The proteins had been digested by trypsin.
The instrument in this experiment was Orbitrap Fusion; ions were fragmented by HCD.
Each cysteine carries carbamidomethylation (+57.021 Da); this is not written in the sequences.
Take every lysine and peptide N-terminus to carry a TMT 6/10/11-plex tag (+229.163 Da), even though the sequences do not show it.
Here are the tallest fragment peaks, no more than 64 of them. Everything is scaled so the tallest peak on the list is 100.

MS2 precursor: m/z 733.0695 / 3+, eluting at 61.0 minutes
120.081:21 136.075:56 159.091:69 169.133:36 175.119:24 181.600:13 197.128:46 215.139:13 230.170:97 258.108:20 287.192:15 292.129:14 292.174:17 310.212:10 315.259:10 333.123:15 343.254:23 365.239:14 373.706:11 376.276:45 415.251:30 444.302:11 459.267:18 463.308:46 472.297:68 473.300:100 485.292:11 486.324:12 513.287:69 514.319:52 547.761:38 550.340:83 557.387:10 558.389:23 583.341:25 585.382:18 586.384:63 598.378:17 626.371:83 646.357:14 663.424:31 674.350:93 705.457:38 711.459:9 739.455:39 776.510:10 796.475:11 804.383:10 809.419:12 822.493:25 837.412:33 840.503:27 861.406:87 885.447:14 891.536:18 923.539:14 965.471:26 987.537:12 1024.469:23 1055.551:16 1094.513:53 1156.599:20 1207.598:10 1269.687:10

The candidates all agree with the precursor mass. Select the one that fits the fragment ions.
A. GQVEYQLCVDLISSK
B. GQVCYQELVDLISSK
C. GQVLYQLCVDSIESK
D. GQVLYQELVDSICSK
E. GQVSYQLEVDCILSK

Answer: B (GQVCYQELVDLISSK).

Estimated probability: 99%
Ion assignments:
mz,ion
136.075,immonium Y
230.170,tag ion
287.192,b(1)
376.276,y(1)
415.251,b(2)
463.308,y(2)
486.324,a(3)
514.319,b(3)
550.340,y(3)
646.357,a(4)
663.424,y(4)
674.350,b(4)
776.510,y(5)
809.419,a(5)
837.412,b(5)
891.536,y(6)
965.471,b(6)
1094.513,b(7)
1207.598,b(8)